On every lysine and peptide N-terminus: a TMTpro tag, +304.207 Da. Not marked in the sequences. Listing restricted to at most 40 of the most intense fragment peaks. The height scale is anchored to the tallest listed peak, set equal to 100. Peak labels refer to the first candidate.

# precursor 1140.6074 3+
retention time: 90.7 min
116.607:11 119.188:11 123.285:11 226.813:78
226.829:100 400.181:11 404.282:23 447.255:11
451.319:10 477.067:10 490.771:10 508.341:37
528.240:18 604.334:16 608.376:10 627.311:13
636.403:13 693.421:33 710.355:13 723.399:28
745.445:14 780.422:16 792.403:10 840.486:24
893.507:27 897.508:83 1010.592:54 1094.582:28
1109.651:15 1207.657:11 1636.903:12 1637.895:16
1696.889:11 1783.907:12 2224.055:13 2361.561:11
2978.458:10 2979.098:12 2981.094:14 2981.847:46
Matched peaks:
y6 897.508
y7 1010.592
y2 508.341
y4 693.421
b4 723.399
b8 1094.582
b6 893.507
y5 840.486
b1 404.282
y15 iso1 1637.895
b5 780.422
y8 1109.651
y3 636.403
y15 1636.903
b14 1783.907
b9 1207.657
b13 1696.889
int(PTGGS) 400.181
y1 451.319
b3 608.376
Top candidate: VGFN(deam)GLSNINDFLSPTGGSGAVIGFGQGK - very strong
Formula: C141[13C]14H241N35[15N]4O47
Theoretical neutral mass: 3418.8018 Da
Error: -0.4 ppm
Backbone bonds with an ion: 17 of 28
Protein match: General secretion pathway protein D (gspD, Q6MMM9)
Location: 487-515
Residues the ladder does not order: G2-F3, S7-N8, N10-L13, P15-A21

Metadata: Protein cleavage by trypsin. Analysis was carried out on Orbitrap Fusion Lumos.